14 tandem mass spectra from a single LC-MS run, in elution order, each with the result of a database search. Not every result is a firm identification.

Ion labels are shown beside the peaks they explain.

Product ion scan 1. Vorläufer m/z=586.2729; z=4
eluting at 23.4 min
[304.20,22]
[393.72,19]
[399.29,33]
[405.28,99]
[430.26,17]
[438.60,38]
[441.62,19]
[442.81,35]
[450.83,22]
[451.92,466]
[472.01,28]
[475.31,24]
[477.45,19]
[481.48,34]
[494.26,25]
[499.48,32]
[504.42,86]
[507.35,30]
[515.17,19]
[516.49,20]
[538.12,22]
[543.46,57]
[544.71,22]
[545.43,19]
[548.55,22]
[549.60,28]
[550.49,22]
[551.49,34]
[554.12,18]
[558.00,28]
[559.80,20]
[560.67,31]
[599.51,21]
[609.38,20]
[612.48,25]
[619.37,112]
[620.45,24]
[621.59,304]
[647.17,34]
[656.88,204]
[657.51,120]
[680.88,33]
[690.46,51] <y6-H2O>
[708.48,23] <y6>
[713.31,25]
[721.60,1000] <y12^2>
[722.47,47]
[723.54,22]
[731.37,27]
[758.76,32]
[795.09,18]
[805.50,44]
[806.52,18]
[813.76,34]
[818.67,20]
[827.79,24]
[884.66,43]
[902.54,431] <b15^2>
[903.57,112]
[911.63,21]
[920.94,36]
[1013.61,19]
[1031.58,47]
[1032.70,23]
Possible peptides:
1) HYWEADVSNSWVC(+57.02)LGVTYR | long shot
2) GSYSGFGM(+15.99)NIATGGDISDPHSKK | long shot
The fragments do not clearly separate these candidates.
Measured neutral mass: 2341.062 Da

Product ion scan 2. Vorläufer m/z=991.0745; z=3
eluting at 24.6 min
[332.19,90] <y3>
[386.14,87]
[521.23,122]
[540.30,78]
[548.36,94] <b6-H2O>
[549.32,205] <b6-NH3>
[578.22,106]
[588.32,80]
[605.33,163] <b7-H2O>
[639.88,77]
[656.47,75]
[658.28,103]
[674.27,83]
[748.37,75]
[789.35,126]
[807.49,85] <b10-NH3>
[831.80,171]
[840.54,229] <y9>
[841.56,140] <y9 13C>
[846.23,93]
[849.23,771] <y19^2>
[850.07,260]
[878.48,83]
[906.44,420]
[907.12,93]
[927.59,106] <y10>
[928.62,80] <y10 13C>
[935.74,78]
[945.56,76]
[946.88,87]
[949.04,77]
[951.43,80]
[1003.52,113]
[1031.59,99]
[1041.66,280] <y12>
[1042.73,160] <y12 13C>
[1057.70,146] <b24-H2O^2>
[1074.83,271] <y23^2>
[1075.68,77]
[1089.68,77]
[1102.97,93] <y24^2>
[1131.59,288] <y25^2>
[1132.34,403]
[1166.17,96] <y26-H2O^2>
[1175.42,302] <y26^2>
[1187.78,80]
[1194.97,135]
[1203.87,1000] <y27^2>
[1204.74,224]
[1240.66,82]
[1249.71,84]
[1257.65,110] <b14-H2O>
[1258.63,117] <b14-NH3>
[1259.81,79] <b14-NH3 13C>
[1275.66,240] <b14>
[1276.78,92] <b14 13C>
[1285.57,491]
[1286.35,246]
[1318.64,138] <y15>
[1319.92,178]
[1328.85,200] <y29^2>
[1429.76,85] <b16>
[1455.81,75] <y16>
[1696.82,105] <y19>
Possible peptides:
1) SGGNSYGSGGSSYNPGSHGGYGGSGGGSSYQGK | very likely
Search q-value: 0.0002 | Measured neutral mass: 2970.202 Da

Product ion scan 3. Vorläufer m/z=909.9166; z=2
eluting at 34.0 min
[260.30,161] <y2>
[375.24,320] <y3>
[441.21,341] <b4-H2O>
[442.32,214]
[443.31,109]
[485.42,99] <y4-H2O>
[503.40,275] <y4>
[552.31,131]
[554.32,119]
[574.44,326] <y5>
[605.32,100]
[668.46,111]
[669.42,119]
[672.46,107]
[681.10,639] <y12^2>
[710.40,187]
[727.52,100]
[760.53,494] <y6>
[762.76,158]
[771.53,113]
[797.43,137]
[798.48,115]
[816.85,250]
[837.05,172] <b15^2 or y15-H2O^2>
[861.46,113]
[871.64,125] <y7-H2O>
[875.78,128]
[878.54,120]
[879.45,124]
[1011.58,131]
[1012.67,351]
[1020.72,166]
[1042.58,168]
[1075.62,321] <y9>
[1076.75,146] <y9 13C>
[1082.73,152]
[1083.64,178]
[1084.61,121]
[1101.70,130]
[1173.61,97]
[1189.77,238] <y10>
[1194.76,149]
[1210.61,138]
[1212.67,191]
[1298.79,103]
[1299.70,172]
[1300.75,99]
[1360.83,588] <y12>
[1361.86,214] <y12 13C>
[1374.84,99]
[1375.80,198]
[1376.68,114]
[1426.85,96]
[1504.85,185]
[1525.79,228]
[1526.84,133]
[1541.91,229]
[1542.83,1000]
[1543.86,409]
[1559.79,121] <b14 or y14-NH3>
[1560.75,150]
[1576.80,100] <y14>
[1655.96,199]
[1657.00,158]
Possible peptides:
1) QNTDGNNGEEWAKDLK | near certain
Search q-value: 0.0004 | Measured neutral mass: 1817.819 Da

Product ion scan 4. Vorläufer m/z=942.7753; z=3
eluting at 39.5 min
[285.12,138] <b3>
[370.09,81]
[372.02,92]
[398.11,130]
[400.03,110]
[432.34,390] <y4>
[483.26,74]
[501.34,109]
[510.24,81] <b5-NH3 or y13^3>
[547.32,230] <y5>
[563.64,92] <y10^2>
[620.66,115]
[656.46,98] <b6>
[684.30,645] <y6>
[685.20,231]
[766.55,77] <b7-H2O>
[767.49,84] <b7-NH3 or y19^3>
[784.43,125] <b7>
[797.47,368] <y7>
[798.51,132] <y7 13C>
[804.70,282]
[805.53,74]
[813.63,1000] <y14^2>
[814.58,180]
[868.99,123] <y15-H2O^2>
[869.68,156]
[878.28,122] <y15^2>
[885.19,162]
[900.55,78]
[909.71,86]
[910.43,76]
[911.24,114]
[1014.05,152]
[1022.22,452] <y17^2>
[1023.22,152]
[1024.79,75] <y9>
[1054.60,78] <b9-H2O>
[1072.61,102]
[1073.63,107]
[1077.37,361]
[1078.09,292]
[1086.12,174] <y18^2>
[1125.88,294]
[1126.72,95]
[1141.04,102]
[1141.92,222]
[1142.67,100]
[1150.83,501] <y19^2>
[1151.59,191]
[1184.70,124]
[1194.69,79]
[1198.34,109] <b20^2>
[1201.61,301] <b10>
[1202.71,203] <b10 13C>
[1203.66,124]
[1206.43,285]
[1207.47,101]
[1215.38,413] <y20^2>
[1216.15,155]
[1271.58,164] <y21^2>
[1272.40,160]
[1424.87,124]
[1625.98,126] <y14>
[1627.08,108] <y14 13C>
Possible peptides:
1) VGQLEEQC(+57.02)QEPC(+57.02)QDTVKIHDVTGR | near certain
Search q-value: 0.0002 | Measured neutral mass: 2825.304 Da

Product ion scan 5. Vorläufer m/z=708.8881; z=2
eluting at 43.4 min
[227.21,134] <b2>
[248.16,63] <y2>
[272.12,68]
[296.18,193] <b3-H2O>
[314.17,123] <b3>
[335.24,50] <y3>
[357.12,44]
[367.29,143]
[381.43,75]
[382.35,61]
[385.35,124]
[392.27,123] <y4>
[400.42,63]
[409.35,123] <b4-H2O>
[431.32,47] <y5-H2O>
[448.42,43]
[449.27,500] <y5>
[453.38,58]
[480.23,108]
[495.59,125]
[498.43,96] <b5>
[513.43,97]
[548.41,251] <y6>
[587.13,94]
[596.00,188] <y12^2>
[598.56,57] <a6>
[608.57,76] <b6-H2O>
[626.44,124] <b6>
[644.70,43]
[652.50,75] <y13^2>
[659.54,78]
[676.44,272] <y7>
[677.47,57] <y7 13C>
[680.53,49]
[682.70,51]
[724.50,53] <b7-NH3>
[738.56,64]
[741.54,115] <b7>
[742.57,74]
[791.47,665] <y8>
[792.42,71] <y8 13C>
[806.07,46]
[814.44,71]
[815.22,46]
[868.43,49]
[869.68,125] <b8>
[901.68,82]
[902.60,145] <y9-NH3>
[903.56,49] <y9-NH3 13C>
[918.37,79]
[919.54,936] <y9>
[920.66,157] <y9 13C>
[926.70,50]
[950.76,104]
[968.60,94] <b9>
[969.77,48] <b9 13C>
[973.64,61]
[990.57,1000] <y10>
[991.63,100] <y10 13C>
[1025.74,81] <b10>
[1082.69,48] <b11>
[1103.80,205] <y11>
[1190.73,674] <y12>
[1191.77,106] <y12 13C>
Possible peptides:
1) ILSLAQDQVGGSTK | near certain
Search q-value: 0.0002 | Measured neutral mass: 1415.762 Da

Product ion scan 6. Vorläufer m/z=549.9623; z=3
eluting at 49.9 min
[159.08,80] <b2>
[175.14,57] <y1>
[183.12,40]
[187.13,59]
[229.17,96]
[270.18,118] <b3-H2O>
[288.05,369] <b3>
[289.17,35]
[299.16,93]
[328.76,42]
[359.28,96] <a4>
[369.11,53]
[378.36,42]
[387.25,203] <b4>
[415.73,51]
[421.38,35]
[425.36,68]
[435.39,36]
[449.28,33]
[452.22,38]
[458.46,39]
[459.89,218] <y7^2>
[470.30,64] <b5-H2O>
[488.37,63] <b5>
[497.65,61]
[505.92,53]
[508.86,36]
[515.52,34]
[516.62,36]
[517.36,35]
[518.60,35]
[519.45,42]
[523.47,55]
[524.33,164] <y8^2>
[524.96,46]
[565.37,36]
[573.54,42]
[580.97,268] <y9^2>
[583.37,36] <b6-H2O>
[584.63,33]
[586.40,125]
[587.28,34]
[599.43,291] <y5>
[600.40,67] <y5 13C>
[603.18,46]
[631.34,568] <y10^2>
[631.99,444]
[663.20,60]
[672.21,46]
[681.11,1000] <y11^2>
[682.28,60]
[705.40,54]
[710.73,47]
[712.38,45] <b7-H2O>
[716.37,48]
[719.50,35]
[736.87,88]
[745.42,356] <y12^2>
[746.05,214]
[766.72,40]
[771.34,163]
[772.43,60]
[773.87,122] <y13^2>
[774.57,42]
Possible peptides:
1) TGEVTLEYRPVIDR | near certain
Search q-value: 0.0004 | Measured neutral mass: 1646.865 Da

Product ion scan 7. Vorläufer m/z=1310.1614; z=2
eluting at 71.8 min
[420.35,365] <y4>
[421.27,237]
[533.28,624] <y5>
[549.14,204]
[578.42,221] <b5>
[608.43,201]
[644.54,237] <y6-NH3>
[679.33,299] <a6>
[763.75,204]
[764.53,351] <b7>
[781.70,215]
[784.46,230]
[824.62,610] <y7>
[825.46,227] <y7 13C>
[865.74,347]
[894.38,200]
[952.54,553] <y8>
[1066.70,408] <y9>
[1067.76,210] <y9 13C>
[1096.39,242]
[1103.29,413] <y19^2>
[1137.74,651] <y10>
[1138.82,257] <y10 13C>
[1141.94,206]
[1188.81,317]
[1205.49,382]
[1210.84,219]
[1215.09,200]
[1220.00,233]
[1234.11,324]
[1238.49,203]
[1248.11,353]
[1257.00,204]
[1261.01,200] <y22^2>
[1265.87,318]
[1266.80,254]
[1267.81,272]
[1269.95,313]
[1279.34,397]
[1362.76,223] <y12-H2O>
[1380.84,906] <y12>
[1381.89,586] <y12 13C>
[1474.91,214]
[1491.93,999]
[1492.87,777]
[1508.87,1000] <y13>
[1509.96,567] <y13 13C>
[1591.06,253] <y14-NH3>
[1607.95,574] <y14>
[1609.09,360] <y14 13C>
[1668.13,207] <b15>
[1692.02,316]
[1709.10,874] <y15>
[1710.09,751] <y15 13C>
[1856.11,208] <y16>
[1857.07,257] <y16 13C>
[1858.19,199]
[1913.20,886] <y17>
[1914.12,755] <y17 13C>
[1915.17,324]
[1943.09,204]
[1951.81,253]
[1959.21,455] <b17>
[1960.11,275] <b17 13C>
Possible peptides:
1) VMAIYEGFTVQNEANKYQLSVSK | near certain
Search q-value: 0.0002 | Measured neutral mass: 2618.308 Da

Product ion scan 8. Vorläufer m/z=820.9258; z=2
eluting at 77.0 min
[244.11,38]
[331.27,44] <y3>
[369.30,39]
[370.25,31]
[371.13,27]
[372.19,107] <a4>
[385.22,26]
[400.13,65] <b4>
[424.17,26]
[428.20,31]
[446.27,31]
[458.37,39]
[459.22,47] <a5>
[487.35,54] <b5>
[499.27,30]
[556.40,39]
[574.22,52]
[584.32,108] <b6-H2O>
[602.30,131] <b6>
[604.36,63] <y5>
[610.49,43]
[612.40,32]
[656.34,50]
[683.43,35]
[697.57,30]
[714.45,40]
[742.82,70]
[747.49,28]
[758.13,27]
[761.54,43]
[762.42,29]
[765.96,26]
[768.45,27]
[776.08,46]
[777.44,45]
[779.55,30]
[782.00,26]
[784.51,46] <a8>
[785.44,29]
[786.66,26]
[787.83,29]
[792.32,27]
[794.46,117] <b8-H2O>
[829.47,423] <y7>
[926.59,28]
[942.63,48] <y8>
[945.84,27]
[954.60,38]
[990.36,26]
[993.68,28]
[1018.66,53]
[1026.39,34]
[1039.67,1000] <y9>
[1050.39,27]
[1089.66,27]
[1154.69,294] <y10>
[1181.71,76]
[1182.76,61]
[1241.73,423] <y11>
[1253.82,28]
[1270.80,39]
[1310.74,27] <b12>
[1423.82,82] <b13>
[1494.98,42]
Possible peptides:
1) GVGWSDPLPQC(+57.02)LIAK | near certain
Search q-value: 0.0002 | Measured neutral mass: 1639.837 Da

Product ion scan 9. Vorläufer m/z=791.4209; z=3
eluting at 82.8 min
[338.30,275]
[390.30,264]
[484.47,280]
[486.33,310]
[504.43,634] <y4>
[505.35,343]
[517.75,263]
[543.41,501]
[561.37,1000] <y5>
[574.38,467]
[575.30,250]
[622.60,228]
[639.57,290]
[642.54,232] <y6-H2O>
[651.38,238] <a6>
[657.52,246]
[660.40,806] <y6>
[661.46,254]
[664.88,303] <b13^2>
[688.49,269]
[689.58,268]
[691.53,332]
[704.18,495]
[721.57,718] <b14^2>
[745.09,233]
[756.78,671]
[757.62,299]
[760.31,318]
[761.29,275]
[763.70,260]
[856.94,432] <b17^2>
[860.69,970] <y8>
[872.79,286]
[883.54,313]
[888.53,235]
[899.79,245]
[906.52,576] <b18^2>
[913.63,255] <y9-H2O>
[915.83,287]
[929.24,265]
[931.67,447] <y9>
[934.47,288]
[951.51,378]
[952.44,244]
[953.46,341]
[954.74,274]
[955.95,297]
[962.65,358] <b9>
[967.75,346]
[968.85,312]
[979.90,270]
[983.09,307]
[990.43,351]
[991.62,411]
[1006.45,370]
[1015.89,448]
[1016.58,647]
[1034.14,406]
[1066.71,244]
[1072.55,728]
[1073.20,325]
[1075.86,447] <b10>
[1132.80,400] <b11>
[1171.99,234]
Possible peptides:
1) GPEEEHLGILGPVIAAEVGDTIR | very likely
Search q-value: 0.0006 | Measured neutral mass: 2371.241 Da

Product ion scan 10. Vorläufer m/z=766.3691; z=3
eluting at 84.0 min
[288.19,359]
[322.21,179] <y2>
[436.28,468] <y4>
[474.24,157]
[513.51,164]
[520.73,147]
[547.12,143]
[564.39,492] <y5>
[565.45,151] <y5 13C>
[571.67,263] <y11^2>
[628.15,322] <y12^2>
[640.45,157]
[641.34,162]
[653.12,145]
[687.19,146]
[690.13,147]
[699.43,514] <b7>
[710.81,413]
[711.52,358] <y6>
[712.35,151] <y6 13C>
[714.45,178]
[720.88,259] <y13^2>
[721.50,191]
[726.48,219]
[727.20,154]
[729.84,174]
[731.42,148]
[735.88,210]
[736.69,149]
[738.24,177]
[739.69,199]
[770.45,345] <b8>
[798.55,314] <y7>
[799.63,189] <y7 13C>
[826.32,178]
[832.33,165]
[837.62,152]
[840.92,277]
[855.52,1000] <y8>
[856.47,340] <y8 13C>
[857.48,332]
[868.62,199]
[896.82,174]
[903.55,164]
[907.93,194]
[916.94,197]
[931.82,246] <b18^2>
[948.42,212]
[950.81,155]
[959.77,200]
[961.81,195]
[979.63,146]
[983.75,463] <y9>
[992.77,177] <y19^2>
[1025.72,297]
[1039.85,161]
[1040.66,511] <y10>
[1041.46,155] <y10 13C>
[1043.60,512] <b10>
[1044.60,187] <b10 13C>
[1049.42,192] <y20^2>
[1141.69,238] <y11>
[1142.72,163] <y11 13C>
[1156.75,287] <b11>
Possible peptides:
1) AELADQAASWLTGQGSFQGGFR | near certain
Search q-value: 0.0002 | Measured neutral mass: 2296.085 Da

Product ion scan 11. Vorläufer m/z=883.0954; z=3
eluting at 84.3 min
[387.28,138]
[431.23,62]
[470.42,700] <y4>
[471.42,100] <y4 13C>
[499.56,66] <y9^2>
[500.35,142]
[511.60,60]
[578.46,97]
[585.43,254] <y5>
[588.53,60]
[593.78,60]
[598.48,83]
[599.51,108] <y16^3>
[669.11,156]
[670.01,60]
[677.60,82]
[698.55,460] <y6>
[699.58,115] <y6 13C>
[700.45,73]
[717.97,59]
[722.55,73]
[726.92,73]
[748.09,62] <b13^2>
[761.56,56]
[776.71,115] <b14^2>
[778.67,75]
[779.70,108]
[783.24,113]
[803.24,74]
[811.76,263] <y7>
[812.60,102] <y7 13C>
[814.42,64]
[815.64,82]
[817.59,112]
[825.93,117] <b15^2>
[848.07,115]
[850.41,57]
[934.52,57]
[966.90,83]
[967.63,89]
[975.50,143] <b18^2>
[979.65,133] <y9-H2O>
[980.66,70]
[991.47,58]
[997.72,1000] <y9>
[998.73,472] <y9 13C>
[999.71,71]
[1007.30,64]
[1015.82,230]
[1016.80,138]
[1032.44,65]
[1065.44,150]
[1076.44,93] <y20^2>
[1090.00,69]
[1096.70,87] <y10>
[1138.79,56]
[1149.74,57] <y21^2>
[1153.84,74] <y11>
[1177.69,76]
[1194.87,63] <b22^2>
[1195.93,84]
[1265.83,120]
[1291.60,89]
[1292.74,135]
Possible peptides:
1) YDAM(+15.99)ALGNHEFDNGVEGLIDPLLK | very likely
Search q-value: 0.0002 | Measured neutral mass: 2646.264 Da

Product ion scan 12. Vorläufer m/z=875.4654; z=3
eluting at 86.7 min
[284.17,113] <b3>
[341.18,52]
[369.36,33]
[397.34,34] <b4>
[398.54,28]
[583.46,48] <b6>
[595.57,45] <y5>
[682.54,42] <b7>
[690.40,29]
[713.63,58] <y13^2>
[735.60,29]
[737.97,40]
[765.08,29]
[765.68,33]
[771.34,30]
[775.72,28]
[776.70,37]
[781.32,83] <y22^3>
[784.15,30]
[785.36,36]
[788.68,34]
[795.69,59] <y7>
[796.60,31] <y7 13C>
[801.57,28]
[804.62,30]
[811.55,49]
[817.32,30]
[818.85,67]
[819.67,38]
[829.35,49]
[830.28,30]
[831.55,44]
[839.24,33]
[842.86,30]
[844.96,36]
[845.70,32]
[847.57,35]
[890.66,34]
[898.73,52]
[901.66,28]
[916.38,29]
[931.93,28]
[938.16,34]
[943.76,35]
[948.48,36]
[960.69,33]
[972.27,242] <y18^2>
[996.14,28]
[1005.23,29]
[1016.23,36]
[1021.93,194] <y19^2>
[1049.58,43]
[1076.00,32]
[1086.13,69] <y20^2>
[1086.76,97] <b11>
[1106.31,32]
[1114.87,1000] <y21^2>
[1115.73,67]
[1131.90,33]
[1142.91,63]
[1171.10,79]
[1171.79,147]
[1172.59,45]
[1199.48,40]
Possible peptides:
1) GLLIGEVM(+15.99)SAVLSEEGIDSLTHLPK | near certain
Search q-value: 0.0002 | Measured neutral mass: 2623.374 Da

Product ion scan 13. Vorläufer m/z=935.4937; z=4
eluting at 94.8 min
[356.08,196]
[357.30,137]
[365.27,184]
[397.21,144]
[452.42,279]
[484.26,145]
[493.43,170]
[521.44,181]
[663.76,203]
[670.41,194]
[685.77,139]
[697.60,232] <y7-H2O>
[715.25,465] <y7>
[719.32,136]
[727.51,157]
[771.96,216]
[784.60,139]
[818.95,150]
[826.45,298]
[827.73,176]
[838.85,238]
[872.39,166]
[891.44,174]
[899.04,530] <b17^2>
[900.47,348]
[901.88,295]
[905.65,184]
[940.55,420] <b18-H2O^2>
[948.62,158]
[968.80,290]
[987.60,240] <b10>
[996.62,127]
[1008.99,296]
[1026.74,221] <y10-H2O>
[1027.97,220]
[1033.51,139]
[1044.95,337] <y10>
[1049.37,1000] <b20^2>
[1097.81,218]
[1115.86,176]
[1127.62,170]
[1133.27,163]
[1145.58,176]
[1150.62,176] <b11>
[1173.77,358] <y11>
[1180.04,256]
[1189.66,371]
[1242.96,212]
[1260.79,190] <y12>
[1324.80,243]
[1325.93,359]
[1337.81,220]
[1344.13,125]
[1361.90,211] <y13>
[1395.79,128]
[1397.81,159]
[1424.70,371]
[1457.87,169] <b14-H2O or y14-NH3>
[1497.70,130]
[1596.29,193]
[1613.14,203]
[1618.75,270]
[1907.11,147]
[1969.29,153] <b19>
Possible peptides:
1) APSAEVEMTAYVLLAHLTAQPALTSEDLTPATSIVK | very likely
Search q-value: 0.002 | Measured neutral mass: 3737.946 Da

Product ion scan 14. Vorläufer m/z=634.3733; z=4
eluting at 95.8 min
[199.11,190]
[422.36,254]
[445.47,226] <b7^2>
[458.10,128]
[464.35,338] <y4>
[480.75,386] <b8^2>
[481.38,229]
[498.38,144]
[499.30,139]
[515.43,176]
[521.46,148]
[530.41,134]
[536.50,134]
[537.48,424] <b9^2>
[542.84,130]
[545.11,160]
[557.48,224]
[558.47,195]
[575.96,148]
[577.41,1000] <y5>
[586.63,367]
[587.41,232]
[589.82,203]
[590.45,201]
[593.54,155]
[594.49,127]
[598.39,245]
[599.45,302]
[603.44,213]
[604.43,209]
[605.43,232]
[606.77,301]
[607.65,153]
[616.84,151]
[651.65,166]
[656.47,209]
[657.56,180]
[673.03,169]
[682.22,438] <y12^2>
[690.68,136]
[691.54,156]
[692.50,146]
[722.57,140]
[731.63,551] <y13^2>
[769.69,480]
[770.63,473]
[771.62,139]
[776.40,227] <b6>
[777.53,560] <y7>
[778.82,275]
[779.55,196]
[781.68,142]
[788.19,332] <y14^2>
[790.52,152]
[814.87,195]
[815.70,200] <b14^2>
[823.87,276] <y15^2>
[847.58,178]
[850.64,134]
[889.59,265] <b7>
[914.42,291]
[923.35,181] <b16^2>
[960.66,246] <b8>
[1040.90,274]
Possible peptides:
1) FDRPFLIAIVLKDTQSIIFLGK | very likely
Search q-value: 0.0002 | Measured neutral mass: 2533.464 Da

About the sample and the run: Source species: Ovis aries. The sample: strain: Ile-de-France; material: granulosa cells from preovulatory follicles; fraction: gel band 1. Protease for the digest: trypsin. MS instrument: LTQ Orbitrap Velos. Fragment tolerance: 0.5 m/z.